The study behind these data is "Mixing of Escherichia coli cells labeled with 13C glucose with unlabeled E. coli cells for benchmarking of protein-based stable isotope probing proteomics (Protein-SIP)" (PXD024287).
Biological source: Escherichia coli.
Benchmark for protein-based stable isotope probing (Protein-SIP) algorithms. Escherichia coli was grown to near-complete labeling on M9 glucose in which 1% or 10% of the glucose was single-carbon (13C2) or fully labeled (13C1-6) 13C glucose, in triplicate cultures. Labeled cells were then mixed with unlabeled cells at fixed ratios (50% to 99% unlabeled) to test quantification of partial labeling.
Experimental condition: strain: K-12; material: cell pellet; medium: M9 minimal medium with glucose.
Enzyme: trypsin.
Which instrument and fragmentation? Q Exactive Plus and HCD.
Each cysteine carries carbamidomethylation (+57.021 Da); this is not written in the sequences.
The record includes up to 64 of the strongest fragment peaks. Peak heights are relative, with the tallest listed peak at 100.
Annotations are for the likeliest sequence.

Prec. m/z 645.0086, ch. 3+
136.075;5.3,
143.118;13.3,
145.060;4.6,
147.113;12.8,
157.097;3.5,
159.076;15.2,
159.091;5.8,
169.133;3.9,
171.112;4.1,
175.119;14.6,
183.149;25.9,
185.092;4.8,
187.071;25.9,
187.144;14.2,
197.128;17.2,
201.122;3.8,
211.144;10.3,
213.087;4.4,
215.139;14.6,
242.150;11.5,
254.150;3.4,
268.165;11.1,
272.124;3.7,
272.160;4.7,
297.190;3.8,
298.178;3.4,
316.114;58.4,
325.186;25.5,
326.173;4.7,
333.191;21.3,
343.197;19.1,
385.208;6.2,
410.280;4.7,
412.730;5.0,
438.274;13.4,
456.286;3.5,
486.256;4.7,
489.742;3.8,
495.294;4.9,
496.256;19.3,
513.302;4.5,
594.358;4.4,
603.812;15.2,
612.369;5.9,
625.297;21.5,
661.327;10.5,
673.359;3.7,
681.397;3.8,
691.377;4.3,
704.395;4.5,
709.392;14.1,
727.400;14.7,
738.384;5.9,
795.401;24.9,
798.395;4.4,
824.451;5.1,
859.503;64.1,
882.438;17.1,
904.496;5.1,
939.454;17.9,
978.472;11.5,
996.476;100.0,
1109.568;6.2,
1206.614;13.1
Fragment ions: immonium Y (136.075); internal GL-CO (143.118); internal GS (145.060); y1 (147.113); internal GV (157.097); immonium W (159.091); internal GL (171.112); internal PL-CO (183.149); internal DP-CO (185.092); internal LT-CO (187.144); internal LT-H2O (197.128); internal PL (211.144); internal DP (213.087); internal LT (215.139); b3 (242.150); internal GLT-H2O (254.150); internal PLG (268.165); internal GVD (272.124); internal GLT (272.160); b4-H2O (325.186); internal DPL (326.173); y2 (333.191); b4 (343.197); internal LGVD (385.208); b5-H2O (438.274); b5 (456.286); y9-H2O++ (489.742); b6-H2O (495.294); y3 (496.256); b6 (513.302); b7-H2O (594.358); y11++ (603.812); b7 (612.369); y4 (625.297); y12++ (661.327); b8-H2O (709.392); b8 (727.400); y5 (738.384); y6 (795.401); b9 (824.451); y7 (882.438); y8 (939.454); y9-H2O (978.472); y9 (996.476); y10 (1109.568); y11 (1206.614)
Interpretation: AGLTLGVDPLGGSGIEYWK (confidence 0.99)
Modified residues: none
Theoretical neutral mass: 1931.9993 Da
Intensity explained: 72%
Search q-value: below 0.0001
Protein: Phosphoglucomutase (pgm, P36938)
Position in protein: 227-245
Neutral mass: 1932.004 Da
Order taken from the database: A1-L3